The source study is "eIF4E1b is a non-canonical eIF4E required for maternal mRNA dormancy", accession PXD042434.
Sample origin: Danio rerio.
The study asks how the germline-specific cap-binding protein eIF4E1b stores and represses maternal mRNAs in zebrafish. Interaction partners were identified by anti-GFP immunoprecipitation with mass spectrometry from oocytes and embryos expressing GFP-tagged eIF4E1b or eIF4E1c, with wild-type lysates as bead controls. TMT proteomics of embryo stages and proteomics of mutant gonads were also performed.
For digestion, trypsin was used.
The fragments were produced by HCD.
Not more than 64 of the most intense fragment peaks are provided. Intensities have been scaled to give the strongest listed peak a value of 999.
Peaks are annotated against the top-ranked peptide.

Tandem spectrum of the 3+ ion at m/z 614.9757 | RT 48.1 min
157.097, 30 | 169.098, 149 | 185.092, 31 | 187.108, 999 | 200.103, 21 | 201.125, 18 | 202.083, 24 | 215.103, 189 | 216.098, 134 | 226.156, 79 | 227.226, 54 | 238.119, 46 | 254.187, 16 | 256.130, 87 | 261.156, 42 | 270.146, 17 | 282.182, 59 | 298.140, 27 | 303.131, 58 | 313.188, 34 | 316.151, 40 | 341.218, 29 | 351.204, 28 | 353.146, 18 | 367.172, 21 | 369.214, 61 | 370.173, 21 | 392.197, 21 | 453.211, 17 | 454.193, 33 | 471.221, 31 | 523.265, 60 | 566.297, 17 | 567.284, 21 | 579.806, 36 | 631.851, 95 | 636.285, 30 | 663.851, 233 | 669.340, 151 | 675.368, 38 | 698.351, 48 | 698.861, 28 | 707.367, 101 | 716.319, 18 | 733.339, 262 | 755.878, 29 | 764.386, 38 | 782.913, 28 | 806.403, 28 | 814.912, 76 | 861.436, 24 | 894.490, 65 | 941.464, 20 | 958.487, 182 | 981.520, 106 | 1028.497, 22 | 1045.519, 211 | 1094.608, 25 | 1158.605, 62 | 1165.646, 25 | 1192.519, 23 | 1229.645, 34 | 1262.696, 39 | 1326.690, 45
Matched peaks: 157.097 [int SP-CO], 169.098 [int PA], 185.092 [int SP], 187.108 [a2], 201.125 [int VT], 202.083 [int NS], 215.103 [b2], 216.098 [int TN], 226.156 [int PK], 238.119 [int SPA-H2O], 256.130 [int SPA], 261.156 [y2], 282.182 [int PAI], 298.140 [b3-H2O], 303.131 [int TNS], 313.188 [int SPK], 316.151 [b3], 367.172 [y6^2], 369.214 [int SPAI], 370.173 [int NSPA], 392.197 [y3], 523.265 [y9^2], 579.806 [y10^2], 631.851 [y12-CH4SO^2], 636.285 [y5], 663.851 [y12^2], 669.340 [y6-CH4SO], 675.368 [y13-CH4SO^2], 707.367 [y13^2], 716.319 [y6-NH3], 733.339 [y6], 755.878 [y14-NH3^2], 764.386 [y14^2], 782.913 [y15-CH4SO^2], 806.403 [y15-NH3^2], 814.912 [y15^2], 861.436 [y7], 894.490 [y8-CH4SO], 941.464 [y8-NH3], 958.487 [y8], 981.520 [y9-CH4SO], 1028.497 [y9-NH3], 1045.519 [y9], 1094.608 [y10-CH4SO], 1158.605 [y10], 1165.646 [y11-CH4SO], 1229.645 [y11], 1262.696 [y12-CH4SO], 1326.690 [y12]
Suggested sequence: DVTNSPAISPKPPM[Oxidation]MNK (probable); alternatively DVTNSPAISPKPPMM[Oxidation]NK (outside chance)
Localization is not certain.
Modified residues: oxidation on M14; Calculated mass: 1841.9016 Da; Mass error: +2.0 ppm; Intensity explained: 91%; Protein match: Uncharacterized protein LOC553299 (im:7160392, F1QY25); Protein positions: 415-431; Order taken from the database: D1-V2, P13-M14, N16-K17